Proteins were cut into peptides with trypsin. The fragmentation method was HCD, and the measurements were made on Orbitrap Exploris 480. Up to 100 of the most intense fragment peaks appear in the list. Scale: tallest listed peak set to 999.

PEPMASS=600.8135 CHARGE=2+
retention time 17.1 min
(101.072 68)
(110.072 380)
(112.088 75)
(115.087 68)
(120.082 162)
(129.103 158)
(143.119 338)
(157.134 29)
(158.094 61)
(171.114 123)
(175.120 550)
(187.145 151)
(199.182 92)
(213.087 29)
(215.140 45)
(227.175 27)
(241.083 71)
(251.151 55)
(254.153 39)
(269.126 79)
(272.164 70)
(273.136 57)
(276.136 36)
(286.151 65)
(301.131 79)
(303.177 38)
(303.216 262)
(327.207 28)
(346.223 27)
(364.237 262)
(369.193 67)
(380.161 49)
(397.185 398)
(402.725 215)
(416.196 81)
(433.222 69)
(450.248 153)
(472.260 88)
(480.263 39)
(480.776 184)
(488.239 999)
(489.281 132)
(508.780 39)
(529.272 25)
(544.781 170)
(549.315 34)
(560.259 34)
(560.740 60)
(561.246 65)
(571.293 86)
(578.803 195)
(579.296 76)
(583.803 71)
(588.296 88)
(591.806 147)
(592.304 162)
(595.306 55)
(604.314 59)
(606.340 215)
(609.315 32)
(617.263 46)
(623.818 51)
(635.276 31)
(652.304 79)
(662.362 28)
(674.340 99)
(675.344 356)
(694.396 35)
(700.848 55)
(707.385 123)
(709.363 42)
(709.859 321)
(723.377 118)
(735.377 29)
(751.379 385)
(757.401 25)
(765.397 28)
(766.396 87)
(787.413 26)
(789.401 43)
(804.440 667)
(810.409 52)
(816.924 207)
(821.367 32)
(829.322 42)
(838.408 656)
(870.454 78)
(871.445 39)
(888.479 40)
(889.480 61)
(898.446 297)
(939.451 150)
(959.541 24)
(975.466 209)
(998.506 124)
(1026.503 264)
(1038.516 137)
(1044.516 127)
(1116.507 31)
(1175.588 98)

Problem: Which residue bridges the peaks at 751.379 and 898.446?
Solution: Delta = 147.067; match: phenylalanine (F) (residue mass 147.068).

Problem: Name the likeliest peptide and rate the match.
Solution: [-17.0265]-QERPTGVFQR
Certainty: 0.99
Also possible: none

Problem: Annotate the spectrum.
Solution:
m/z 804.44: y7
m/z 175.12: y1
m/z 397.19: b3
m/z 751.38: b7
m/z 898.45: b8
m/z 1026.50: b9
m/z 606.34: y5
m/z 402.73: y7^2
m/z 480.78: y8^2
m/z 592.30: precursor-NH3^2
m/z 120.08: F immonium
m/z 450.25: y3
m/z 591.81: precursor-H2O^2
m/z 998.51: a9
m/z 707.39: y6
m/z 723.38: a7
m/z 472.26: y8-NH3^2
m/z 652.30: b6
m/z 870.45: a8
m/z 112.09: R-NH3 immonium
m/z 241.08: b2
m/z 433.22: y3-NH3
m/z 101.07: Q immonium
m/z 369.19: a3
m/z 286.15: y2-NH3
m/z 158.09: y1-NH3
m/z 380.16: b3-NH3
m/z 303.18: y2
m/z 549.32: y4
m/z 635.28: b6-NH3
m/z 213.09: a2
m/z 787.41: y7-NH3
Likely co-fragmented peptide: GITIATAHVEYQTDKR (3+), giving b2 171.11, b3 272.16, y2 303.22, y6 810.41, y7 939.45, y9 1175.59